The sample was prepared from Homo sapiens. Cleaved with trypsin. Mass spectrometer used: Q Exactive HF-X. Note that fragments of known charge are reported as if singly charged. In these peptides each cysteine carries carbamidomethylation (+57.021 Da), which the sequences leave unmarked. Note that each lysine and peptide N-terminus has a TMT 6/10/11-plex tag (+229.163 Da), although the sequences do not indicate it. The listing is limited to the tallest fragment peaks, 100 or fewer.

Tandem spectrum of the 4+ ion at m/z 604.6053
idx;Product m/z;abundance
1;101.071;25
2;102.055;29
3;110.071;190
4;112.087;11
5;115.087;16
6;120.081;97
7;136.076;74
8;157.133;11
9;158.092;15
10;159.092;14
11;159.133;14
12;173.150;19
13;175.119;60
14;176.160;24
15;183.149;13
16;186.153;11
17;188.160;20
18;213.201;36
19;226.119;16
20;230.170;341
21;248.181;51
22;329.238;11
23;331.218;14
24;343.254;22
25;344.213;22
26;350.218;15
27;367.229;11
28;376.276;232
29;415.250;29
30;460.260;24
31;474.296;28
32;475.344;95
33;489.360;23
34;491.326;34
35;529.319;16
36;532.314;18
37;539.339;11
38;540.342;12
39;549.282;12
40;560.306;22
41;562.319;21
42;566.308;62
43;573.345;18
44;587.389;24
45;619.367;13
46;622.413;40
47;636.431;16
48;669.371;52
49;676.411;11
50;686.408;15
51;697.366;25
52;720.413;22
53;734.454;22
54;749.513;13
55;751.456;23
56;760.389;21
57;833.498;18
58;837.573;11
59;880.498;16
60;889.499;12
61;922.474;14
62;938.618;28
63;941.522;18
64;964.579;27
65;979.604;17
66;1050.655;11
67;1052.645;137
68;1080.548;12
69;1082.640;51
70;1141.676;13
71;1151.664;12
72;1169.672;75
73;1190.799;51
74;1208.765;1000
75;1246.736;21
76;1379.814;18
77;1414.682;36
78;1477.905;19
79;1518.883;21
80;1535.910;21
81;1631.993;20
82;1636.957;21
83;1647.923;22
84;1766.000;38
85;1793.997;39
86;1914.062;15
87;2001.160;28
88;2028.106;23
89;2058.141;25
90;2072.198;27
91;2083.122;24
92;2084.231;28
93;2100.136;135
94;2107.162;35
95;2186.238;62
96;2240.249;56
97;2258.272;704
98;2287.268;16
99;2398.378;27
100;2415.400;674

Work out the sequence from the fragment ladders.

With a charge of 4+, the precursor at m/z 604.6053 amounts to 2414.392 Da as a neutral molecule.

We read the y series from the C-terminus, starting from water plus a proton (19.018):
y1 376.276: +357.258 = K(+229.16)
y2 475.344: +99.068 = V
y3 622.413: +147.069 = F
y4 751.456: +129.043 = E
y5 880.498: +129.042 = E
y(n) 1246.736: +366.238 = an open gap
y(n) 2001.160: +754.424 = an open gap
y(n) 2072.198: +71.038 = A
Final y -> MH+: 343.20 = N with the terminal +229.16

b fragments, read from the N-terminus, starting with one proton (1.007):
b1 344.213: +343.206 = N with the terminal +229.16
b2 415.250: +71.037 = A
b3 562.319: +147.069 = F
b5 1082.640: +520.321 = a gap, perhaps K(+229.16) + Y
b6 1169.672: +87.032 = S
b8 1379.814: +210.142 = a gap, perhaps L/I + P
b9 1535.910: +156.096 = R
b11 1793.997: +258.087 = a mass that would fit E + E
Gap between the last b ion and the whole peptide (MH+, less water): 603.39 = an open gap

These singly charged ions give only part of the sequence: NAF(520.321 Da)S(210.142 Da)REEFVK.

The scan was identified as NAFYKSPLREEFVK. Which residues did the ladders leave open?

- YK[TMT6plex]: calculated 520.321, observed 520.321
- PL: calculated 210.137, observed 210.142
The whole peptide comes to 2414.393 Da, against 2414.392 measured.

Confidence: 0.99
Marked peaks: 376.276 y(1); 475.344 y(2); 622.413 y(3); 751.456 y(4); 880.498 y(5); 1246.736 y(8); 2001.160 y(12); 2072.198 y(13); 344.213 b(1); 415.250 b(2); 562.319 b(3); 1082.640 b(5); 1169.672 b(6); 1379.814 b(8); 1535.910 b(9); 1793.997 b(11); 367.229 y(4)-18(2+); 1151.664 b(6)-18; 1518.883 b(9)-17; 1647.923 b(10)-17; 1141.676 a(6); 1766.000 a(11); 2415.400 p; 102.055 E immonium; 112.087 R-17 immonium; 120.081 F immonium; 136.076 Y immonium; 230.170 whole tag